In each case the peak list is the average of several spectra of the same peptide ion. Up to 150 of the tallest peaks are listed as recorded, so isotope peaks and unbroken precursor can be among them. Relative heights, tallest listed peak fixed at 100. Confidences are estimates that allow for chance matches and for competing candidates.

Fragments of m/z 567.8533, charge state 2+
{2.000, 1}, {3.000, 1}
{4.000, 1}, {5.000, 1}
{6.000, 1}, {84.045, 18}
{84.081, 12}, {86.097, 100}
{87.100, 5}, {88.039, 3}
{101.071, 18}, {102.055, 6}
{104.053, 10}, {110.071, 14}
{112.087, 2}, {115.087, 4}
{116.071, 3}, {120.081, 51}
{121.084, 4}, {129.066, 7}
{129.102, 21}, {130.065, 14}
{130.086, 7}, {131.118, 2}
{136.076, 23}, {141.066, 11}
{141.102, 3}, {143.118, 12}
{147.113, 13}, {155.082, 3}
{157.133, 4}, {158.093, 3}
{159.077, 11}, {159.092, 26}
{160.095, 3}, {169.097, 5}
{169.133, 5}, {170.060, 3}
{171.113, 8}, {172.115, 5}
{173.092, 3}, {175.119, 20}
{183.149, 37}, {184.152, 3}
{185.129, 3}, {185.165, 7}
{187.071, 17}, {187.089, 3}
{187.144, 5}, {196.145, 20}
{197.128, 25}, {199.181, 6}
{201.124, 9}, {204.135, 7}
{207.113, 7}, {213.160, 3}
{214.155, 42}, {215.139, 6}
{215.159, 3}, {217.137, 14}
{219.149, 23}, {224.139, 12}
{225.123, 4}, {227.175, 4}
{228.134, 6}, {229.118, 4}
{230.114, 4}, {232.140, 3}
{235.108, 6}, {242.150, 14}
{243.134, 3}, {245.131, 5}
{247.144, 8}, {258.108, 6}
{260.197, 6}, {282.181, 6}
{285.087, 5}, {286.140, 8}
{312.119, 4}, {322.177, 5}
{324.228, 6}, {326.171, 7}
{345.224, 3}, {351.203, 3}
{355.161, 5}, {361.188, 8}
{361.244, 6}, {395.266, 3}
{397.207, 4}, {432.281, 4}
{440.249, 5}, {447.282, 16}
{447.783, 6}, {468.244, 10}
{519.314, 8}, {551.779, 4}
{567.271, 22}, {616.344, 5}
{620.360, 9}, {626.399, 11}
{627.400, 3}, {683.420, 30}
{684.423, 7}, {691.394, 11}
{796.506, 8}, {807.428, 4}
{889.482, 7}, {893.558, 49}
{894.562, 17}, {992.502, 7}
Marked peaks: y1+ 175.12, y2+ 232.14, y3+ 345.22, y6+ 626.40, y7+ 683.42, y8+ 796.51, y9+ 893.56, y9++ 447.28, b2+ 242.15, y1-NH3+ 158.09, b2-H2O+ 224.14, b2-NH3+ 225.12, b3-NH3+ 322.18, a1+ 101.07, a2+ 214.16, internal-PAL 282.18, internal-LPL 324.23, internal-PALL 395.27, Q-NH3 immonium 84.05, L/I immonium 86.10, R-NH3 immonium 112.09, L/I immonium isotope 87.10, a2+ isotope 215.16, y9++ isotope 447.78, y6+ isotope 627.40, y7+ isotope 684.42, y9+ isotope 894.56
Peptide: QLPLGPALLGR [0.99]
Formula: C52H91N15O13
Cleavages seen: 7 of 10
Stretches of unproven order: Q1-L2, P6-L8

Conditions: The sample was taken from Escherichia coli. The method of fragmentation was HCD.